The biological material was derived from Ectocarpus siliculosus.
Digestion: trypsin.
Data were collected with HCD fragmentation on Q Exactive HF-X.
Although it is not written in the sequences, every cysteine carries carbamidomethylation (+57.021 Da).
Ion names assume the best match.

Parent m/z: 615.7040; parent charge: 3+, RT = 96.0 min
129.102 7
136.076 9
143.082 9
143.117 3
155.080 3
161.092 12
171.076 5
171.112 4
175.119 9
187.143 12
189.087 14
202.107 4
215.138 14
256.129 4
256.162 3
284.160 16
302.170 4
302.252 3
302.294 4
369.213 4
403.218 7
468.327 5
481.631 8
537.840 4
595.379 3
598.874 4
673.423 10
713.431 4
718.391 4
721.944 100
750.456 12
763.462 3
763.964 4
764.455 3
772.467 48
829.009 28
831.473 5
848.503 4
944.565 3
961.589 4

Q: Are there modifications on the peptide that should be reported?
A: No, there is none to report.

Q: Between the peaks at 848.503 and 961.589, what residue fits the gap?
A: Difference 113.086, in line with leucine or isoleucine (L/I) (residue mass 113.084).

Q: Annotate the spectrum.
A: {"y1 +R": 175.119, "y7": 848.503, "y8 +I": 961.589, "y9 2+ +L": 537.840, "y12 2+ +GTI": 673.423, "y13 2+ +P": 721.944, "y14 2+ +T": 772.467, "y15 2+ +I": 829.009, "b2 +ST": 189.087, "b3 +I": 302.170, "b4 +T": 403.218, "y6-NH3": 718.391, "y7-NH3": 831.473, "y8-NH3": 944.565, "y13-NH3 2+": 713.431, "y14-H2O 2+": 763.462, "y14-NH3 2+": 763.964, "b2-H2O": 171.076, "b3-H2O": 284.160, "a2": 161.092, "int. PG": 155.080, "int. TI-CO": 187.143, "int. TI": 215.138, "int. TPG": 256.129, "int. ITPG": 369.213, "int. PGTILI": 595.379}

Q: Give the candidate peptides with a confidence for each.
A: STITPGTILILLSGRFR
Confidence: 99%

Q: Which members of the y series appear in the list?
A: y1, y7, y8, y9, y12, y13, y14 and y15.

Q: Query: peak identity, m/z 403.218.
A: At m/z 403.218: b4, corresponding to the first 4 residues (STIT), charge 1+.

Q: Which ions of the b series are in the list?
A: b2, b3 and b4.